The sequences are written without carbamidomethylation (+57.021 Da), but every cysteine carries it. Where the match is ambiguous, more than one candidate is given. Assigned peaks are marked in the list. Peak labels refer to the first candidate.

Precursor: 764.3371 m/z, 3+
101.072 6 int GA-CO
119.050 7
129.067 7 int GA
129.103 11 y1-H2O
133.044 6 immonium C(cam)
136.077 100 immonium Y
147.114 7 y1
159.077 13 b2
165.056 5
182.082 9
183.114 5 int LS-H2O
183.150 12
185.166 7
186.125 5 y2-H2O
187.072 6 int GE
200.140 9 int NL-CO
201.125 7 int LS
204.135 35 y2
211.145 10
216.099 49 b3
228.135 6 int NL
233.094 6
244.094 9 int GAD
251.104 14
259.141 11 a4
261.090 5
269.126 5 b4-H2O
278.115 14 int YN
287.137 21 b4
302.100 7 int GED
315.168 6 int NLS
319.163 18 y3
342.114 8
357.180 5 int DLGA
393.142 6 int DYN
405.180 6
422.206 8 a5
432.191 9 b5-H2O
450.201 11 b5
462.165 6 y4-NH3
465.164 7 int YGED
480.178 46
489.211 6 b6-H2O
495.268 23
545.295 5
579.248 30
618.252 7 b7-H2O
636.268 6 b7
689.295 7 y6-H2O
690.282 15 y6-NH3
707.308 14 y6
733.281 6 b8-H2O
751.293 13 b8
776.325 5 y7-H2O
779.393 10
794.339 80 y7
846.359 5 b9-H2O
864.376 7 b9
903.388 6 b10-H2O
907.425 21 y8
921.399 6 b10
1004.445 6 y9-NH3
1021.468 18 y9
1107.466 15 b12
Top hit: TGGAYGEDLGADYNLSQ[+0.9840]VCDGK
Assignment confidence: very high, 99%
Modifications: deamidation on Q17; Mass error: +8.7 ppm; Matched intensity: 77%; Bond coverage: 16 of 21; Taxon: Homo sapiens; Neutral mass: 2289.989 Da; Order taken from the database: T1-G2, G6-E7, A11-D12, Q17-C19

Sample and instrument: Organism: Homo sapiens. Sample details: method: Q Exactive, LC-MS/MS. Cleaved with trypsin. How were the ions fragmented? By HCD.